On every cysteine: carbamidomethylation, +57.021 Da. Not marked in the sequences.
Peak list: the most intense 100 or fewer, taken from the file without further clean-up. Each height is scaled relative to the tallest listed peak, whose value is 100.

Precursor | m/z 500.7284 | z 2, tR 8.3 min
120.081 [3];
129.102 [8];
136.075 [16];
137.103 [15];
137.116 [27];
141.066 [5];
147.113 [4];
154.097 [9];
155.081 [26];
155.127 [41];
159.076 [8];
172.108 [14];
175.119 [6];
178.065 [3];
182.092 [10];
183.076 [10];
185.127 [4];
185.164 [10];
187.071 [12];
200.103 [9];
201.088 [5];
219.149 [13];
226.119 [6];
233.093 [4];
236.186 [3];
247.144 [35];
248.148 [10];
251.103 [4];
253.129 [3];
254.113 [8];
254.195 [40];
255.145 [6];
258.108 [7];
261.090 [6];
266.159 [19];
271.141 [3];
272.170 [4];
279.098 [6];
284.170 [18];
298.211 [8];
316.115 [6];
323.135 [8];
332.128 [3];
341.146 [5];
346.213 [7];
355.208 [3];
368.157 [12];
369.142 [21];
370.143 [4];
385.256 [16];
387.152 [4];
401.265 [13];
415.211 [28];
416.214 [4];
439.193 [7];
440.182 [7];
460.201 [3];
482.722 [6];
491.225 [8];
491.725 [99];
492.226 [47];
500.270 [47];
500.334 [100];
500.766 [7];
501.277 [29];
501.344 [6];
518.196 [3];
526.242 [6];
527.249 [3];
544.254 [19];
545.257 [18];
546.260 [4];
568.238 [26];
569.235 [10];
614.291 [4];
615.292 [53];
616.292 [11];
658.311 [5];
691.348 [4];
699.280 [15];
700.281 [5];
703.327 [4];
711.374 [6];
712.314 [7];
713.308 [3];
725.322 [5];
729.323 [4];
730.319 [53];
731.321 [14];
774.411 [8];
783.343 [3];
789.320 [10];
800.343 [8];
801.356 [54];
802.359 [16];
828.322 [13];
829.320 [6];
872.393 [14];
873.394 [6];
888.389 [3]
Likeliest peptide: QAADAEMEK(+8.01) (confident)
Theoretical neutral mass: 999.4423 Da
Taxon: Homo sapiens
Marked peaks: 491.725 p-H2O^2+, 801.356 y7, 615.292 y5, 730.319 y6, 492.226 p-H2O^2+ M+1, 155.127 y1, 415.211 y3, 137.116 y1-H2O, 568.238 b6-H2O, 369.142 b4-NH3, 544.254 y4, 266.159 y2-H2O, 284.170 y2, 802.359 y7 M+1, 699.280 b7-H2O, 872.393 y8, 731.321 y6 M+1, 172.108 a2, 828.322 b8-H2O, 187.071 internal AD, 368.157 b4-H2O, 616.292 y5 M+1, 182.092 b2-H2O, 183.076 b2-NH3, 200.103 b2, 254.113 b3-NH3, 159.076 internal AD-CO, 440.182 b5-NH3, 712.314 y6-H2O, 258.108 internal AAD, 439.193 b5-H2O, 316.115 internal DAE, 873.394 y8 M+1, 261.090 internal EM, 526.242 y4-H2O, 829.320 b8-H2O M+1, 700.281 b7-H2O M+1, 201.088 internal AE, 370.143 b4-NH3 M+1, 387.152 internal ADAE, 416.214 y3 M+1, 783.343 y7-H2O, 527.249 y4-H2O M+1, 253.129 b3-H2O, 332.128 internal AEM, 271.141 b3

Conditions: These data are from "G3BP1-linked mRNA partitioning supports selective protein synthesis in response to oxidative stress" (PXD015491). Organism of origin: Homo sapiens. Sample conditions: strain: PC-3; material: cells; extract: streptavidin pull-down of APEX-biotinylated proteins; silac mix: light empty-vector APEX control and heavy APEX-G3BP1. Enzyme used for proteolysis: trypsin. The peptide ions were fragmented by HCD; the mass spectrometer was Orbitrap Fusion Lumos.